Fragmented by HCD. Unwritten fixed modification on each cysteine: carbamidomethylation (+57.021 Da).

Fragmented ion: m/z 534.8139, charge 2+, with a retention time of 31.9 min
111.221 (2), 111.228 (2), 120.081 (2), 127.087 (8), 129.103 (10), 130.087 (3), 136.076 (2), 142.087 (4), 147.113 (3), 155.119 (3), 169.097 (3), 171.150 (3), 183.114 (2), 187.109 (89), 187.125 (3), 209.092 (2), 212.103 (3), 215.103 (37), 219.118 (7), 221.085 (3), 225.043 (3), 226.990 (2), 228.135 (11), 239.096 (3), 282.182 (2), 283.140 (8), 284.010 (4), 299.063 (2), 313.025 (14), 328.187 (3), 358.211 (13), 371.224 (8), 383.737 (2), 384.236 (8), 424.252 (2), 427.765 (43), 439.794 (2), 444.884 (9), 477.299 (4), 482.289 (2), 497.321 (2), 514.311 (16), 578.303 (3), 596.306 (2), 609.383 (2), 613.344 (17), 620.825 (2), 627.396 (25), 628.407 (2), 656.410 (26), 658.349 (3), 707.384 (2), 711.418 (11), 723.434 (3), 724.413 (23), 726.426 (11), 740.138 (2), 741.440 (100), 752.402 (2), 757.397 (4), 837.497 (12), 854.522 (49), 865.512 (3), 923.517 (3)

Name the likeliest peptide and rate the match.
DVINLRPNK
How sure: high

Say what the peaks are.
mz,ion
147.11,y1
358.21,y3
514.31,y4
627.40,y5
741.44,y6
371.22,y6++
854.52,y7
427.77,y7++
477.30,y8++
215.10,b2
328.19,b3
711.42,b6
129.10,y1-H2O
130.09,y1-NH3
724.41,y6-NH3
837.50,y7-NH3
187.11,a2
212.10,int PN
228.14,int IN
384.24,int NLR
497.32,int INLR

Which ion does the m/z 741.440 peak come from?
For m/z 741.440, the assignment is y6: the last 6 residues (NLRPNK), charge 1+.

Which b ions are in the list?
b2, b3 and b6.

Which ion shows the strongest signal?
What appears at m/z 741.440 is y6, namely the last 6 residues (NLRPNK), charge 1+.